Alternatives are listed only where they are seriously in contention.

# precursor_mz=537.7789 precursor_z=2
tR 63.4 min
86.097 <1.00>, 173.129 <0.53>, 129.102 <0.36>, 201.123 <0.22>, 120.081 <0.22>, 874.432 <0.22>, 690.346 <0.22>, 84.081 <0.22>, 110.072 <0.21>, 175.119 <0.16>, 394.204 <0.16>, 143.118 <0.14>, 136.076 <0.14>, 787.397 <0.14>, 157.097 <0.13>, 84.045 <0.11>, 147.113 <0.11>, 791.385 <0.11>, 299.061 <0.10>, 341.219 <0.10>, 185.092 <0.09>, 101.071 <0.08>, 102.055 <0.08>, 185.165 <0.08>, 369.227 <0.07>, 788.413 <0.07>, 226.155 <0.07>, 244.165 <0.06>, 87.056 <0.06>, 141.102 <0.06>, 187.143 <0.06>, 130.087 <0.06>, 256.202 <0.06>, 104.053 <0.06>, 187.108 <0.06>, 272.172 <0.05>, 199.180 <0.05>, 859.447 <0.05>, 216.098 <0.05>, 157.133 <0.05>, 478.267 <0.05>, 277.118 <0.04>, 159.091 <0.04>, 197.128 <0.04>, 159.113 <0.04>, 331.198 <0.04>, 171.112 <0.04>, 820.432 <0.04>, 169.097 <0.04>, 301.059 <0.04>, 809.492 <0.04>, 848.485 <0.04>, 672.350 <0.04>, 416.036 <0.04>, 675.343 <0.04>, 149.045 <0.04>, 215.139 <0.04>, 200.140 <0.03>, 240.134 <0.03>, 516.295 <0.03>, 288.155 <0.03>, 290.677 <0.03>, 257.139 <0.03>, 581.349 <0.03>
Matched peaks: 175.119 y1+ +R, 690.346 y5+, 787.397 y6+ +P, 394.204 y6++, 874.432 y7+ +S, 201.123 b2+ +SL, 288.155 b3+ +S, 173.129 a2+, 84.045 Imm-Q-NH3, 86.097 Imm-L/I, 101.071 Imm-Q
Likeliest peptide: SLSPC[+57.0215]RAQR
Confidence: very likely, 85%
Other contenders: something unlisted (long shot, 15%)
Explained intensity: 42% | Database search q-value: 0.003 | Protein match: Keratin, type II cytoskeletal 78 (KRT78, Q8N1N4) | Organism: Homo sapiens | Order not shown by the fragments: S1-L2, C5-Q8

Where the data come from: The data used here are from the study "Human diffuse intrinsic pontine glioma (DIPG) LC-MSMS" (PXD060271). Sample from Homo sapiens. Proteins were proteolysed with trypsin. Mass spectrometer Q Exactive HF, fragmentation HCD.